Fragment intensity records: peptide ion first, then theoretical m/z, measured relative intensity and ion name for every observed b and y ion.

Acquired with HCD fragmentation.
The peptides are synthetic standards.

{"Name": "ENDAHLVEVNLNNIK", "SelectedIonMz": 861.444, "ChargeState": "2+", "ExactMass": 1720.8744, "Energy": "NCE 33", "peaks": [[147.113, 370, "y1+"], [244.093, 30, "b2+"], [260.197, 231, "y2+"], [359.120, 178, "b3+"], [374.240, 270, "y3+"], [430.157, 85, "b4+"], [488.283, 274, "y4+"], [504.243, 75, "b9++"], [561.265, 144, "b10++"], [567.216, 904, "b5+"], [578.340, 31, "y10++"], [601.367, 177, "y5+"], [617.807, 49, "b11++"], [646.870, 242, "y11++"], [674.828, 35, "b12++"], [680.300, 681, "b6+"], [682.388, 42, "y12++"], [715.410, 261, "y6+"], [731.850, 74, "b13++"], [739.902, 31, "y13++"], [779.368, 539, "b7+"], [814.478, 244, "y7+"], [908.411, 420, "b8+"], [943.521, 525, "y8+"], [1007.479, 373, "b9+"], [1042.589, 999, "y9+"], [1121.522, 411, "b10+"], [1155.673, 668, "y10+"], [1234.606, 192, "b11+"], [1292.732, 193, "y11+"], [1348.649, 85, "b12+"], [1363.769, 29, "y12+"], [1462.692, 134, "b13+"]]}

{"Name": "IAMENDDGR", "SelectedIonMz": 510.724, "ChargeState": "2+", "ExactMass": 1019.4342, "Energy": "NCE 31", "peaks": [[175.119, 335, "y1+"], [185.128, 763, "b2+"], [232.140, 446, "y2+"], [288.622, 7, "y5++"], [316.169, 78, "b3+"], [347.167, 210, "y3+"], [353.144, 17, "y6++"], [418.664, 168, "y7++"], [445.212, 21, "b4+"], [462.194, 101, "y4+"], [576.237, 574, "y5+"], [674.281, 4, "b6+"], [705.280, 687, "y6+"], [789.308, 4, "b7+"], [836.320, 999, "y7+"], [907.357, 762, "y8+"]]}

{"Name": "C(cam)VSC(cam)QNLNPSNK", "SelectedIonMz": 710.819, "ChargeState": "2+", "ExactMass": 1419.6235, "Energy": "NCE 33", "peaks": [[147.113, 73, "y1+"], [260.106, 367, "b2+"], [261.156, 169, "y2+"], [347.138, 161, "b3+"], [348.188, 115, "y3+"], [445.241, 999, "y4+"], [507.169, 24, "b4+"], [537.753, 33, "y9++"], [559.283, 282, "y5+"], [635.228, 25, "b5+"], [672.367, 97, "y6+"], [749.271, 36, "b6+"], [786.410, 174, "y7+"], [862.355, 33, "b7+"], [914.469, 106, "y8+"], [976.398, 16, "b8+"], [1074.500, 135, "y9+"], [1161.532, 549, "y10+"], [1260.600, 16, "y11+"]]}

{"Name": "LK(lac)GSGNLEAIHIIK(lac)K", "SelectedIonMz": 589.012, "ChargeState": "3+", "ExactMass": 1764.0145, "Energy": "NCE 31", "peaks": [[147.113, 415, "y1+"], [258.145, 119, "b5++"], [314.207, 673, "b2+"], [315.166, 47, "b6++"], [347.229, 582, "y2+"], [355.732, 223, "y5++"], [371.229, 148, "b3+"], [371.708, 32, "b7++"], [412.274, 61, "y6++"], [436.230, 81, "b8++"], [447.792, 116, "y7++"], [458.261, 42, "b4+"], [460.313, 400, "y3+"], [471.748, 6, "b9++"], [512.313, 61, "y8++"], [515.282, 29, "b5+"], [568.856, 61, "y9++"], [573.397, 283, "y4+"], [596.820, 119, "b11++"], [625.877, 47, "y10++"], [629.325, 188, "b6+"], [653.362, 34, "b12++"], [654.388, 228, "y11++"], [697.904, 190, "y12++"], [709.904, 37, "b13++"], [710.456, 505, "y5+"], [726.414, 999, "y13++"], [742.409, 129, "b7+"], [809.962, 8, "b14++"], [823.540, 192, "y6+"], [826.473, 288, "y14++"], [871.452, 20, "b8+"], [894.577, 365, "y7+"], [942.489, 72, "b9+"], [1023.620, 314, "y8+"], [1055.573, 22, "b10+"], [1136.704, 96, "y9+"], [1192.632, 22, "b11+"], [1305.716, 96, "b12+"], [1307.768, 14, "y11+"], [1394.800, 13, "y12+"], [1418.800, 3, "b13+"], [1451.822, 2, "y13+"]]}

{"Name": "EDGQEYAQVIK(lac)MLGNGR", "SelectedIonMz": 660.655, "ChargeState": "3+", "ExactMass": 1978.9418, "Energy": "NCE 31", "peaks": [[175.119, 164, "y1+"], [232.140, 80, "y2+"], [245.077, 31, "b2+"], [346.183, 95, "y3+"], [403.205, 939, "y4+"], [424.226, 134, "y7++"], [430.157, 64, "b4+"], [480.768, 121, "y8++"], [516.289, 573, "y5+"], [559.199, 50, "b5+"], [647.329, 999, "y6+"], [667.317, 59, "b11++"], [722.263, 100, "b6+"], [793.300, 61, "b7+"], [847.445, 694, "y7+"], [868.443, 14, "y15++"], [921.358, 155, "b8+"], [960.530, 273, "y8+"], [1020.427, 134, "b9+"], [1059.598, 64, "y9+"], [1133.511, 48, "b10+"], [1187.656, 34, "y10+"], [1258.694, 5, "y11+"], [1333.627, 8, "b11+"], [1464.667, 3, "b12+"]]}